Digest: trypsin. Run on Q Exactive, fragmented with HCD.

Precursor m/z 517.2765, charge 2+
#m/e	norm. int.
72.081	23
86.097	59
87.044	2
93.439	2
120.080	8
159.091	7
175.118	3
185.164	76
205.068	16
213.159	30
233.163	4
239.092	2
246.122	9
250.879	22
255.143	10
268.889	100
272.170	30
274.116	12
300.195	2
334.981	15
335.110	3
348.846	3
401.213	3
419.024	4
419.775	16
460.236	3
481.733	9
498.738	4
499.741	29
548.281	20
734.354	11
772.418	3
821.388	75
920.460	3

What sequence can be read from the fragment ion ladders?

Charge 2+ and m/z 517.2765 put the neutral mass of the precursor at 1032.538 Da.

y-ion series, C-terminus onward, starting at 19.018 (water plus a proton):
y1 175.118: +156.100 = R
y2 272.170: +97.052 = P
y3 401.213: +129.043 = E
y4 548.281: +147.068 = F
y5 734.354: +186.073 = W
y6 821.388: +87.034 = S
y7 920.460: +99.072 = V
MH+ exceeds the last y ion by 113.09, corresponding to L/I

In the b series, reading runs from the N-terminus and begins at a proton (1.007):
b2 213.159: +212.152 = a gap consistent with L/I + V
b3 300.195: +87.036 = S

Matched to LVSWFEPR, 1032.539 Da calc. Telling L from I takes more than these masses.

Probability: 0.99
Labelled peaks: imm V = 72.081; imm L/I = 86.097; imm F = 120.080; imm W = 159.091; y1 = 175.118; a2 = 185.164; b2 = 213.159; internal-SW-28 = 246.122; y2-17 = 255.143; y2 = 272.170; internal-SW = 274.116; b3 = 300.195; y3 = 401.213; y4 = 548.281; y5 = 734.354; y6 = 821.388; y7 = 920.460